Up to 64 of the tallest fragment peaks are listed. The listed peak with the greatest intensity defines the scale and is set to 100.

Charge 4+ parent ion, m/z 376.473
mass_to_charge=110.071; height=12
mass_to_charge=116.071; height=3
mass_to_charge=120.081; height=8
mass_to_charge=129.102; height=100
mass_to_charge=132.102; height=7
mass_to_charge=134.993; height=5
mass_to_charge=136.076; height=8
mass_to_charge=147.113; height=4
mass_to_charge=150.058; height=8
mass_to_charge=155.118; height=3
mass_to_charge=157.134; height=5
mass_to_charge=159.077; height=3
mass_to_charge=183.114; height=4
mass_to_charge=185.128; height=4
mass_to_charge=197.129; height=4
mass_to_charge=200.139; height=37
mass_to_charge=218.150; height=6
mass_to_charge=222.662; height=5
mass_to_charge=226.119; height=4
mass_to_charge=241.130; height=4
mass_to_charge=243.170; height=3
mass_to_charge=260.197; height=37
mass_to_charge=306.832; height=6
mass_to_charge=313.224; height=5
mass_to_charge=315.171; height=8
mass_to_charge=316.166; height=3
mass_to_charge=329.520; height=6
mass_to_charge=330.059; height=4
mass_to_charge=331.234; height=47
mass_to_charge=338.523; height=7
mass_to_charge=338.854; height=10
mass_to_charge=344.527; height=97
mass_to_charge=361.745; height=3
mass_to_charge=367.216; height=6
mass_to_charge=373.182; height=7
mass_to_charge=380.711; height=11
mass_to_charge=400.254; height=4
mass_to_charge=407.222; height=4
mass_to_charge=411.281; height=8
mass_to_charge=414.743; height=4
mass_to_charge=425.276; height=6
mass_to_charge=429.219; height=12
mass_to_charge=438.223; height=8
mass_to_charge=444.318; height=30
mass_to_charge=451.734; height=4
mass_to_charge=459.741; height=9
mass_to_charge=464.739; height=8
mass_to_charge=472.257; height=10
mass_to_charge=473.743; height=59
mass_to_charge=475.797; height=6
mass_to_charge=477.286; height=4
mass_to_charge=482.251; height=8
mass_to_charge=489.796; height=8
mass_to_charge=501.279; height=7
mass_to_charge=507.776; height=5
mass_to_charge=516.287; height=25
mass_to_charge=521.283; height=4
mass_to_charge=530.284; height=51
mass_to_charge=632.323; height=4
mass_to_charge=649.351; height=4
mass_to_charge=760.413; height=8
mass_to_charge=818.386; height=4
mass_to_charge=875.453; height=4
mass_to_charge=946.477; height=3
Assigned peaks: y1 +L 132.102, y2 +K 260.197, y3 +A 331.234, y4 +I 444.318, y4++ 222.662, b3 +TRD 373.182, b4 +K 501.279, b5 +M 632.323, b6 +K 760.413, b6++ 380.711, b7++ +D 438.223, b8 +A 946.477, b8++ 473.743, b8+++ 316.166, b9++ +I 530.284, y2-NH3 243.170, y3-H2O 313.224, b2-NH3 241.130, b7-H2O++ 429.219, b8-H2O++ 464.739, b9-H2O++ 521.283, internal AI-CO 157.134, internal AI 185.128, internal AK 200.139
Best match: TRDKMKDAIIAKL [99%]
PTMs: none
Bonds covered: 10 of 12
From protein: Programmed cell death 6-interacting protein (PDCD6IP, Q8WUM4)
Location: 204-216
Taxon: Homo sapiens
Observed mass: 1501.863 Da
Residues the ladder does not order: T1-D3

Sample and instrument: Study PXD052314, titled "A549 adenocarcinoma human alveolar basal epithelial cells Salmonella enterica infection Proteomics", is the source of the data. Species listed for the study: Escherichia coli and Homo sapiens. Sample conditions: strain: A549; material: cells. No protease step here; the peptides were measured undigested. Instrument: Orbitrap Exploris 480; fragmentation: HCD.